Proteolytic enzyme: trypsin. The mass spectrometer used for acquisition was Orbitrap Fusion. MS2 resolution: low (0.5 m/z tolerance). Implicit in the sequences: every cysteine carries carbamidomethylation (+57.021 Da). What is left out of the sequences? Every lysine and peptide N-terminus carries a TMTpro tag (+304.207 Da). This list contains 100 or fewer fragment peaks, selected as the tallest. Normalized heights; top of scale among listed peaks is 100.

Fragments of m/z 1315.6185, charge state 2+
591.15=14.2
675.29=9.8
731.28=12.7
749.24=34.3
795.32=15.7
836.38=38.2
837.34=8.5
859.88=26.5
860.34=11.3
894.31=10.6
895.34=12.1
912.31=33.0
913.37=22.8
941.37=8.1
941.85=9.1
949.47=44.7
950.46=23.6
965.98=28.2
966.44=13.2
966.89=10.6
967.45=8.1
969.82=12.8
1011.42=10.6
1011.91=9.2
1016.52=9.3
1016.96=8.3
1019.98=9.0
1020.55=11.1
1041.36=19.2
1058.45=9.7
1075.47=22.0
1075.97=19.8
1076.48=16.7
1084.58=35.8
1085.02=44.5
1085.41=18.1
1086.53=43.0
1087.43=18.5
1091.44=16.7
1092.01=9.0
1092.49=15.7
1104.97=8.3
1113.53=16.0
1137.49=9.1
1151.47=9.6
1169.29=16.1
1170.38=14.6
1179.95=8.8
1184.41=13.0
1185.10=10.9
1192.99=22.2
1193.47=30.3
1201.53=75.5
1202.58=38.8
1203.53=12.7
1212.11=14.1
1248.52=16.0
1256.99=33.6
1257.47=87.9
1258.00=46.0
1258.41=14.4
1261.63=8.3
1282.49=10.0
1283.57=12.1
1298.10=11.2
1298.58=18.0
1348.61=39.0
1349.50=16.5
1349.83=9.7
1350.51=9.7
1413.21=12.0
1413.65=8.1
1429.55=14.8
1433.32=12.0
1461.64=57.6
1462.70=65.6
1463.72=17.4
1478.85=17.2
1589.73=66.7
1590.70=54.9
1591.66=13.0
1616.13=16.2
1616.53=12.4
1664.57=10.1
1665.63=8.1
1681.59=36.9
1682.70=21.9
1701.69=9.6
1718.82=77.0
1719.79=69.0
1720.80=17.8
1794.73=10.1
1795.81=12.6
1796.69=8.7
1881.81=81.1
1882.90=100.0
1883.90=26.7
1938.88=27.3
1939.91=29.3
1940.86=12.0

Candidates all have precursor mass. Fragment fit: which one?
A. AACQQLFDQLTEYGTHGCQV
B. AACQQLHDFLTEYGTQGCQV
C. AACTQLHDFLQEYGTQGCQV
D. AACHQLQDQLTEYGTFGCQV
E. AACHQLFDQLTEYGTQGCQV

Result: C, AACTQLHDFLQEYGTQGCQV. Matches among the b and y ions: 6 for A, 18 for B, 30 for C, 6 for D and 18 for E.

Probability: 0.99
Assigned peaks: y(5)+ at 591.15 | y(7)-H2O+ or b(10)++ at 731.28 | y(7)+ at 749.24 | b(5)+ at 836.38 | b(5)+ 13C at 837.34 | y(8)-H2O+ at 894.31 | y(8)-NH3+ at 895.34 | y(8)+ at 912.31 | y(8)+ 13C at 913.37 | b(6)+ at 949.47 | b(6)+ 13C at 950.46 | y(9)+ at 1041.36 | a(7)+ at 1058.45 | b(16)++ at 1084.58 | b(7)+ at 1086.53 | b(7)+ 13C at 1087.43 | y(10)+ at 1169.29 | y(10)+ 13C at 1170.38 | b(8)-NH3+ at 1184.41 | b(8)+ at 1201.53 | b(8)+ 13C at 1202.58 | b(19)++ at 1256.99 | y(11)+ at 1282.49 | b(9)+ at 1348.61 | b(9)+ 13C at 1349.50 | y(12)+ at 1429.55 | b(10)+ at 1461.64 | b(10)+ 13C at 1462.70 | b(11)+ at 1589.73 | b(11)+ 13C at 1590.70 | y(14)+ at 1681.59 | y(14)+ 13C at 1682.70 | b(12)-NH3+ at 1701.69 | b(12)+ at 1718.82 | b(12)+ 13C at 1719.79 | y(15)+ at 1794.73 | y(15)+ 13C at 1795.81 | b(13)+ at 1881.81 | b(13)+ 13C at 1882.90 | b(14)+ at 1938.88 | b(14)+ 13C at 1939.91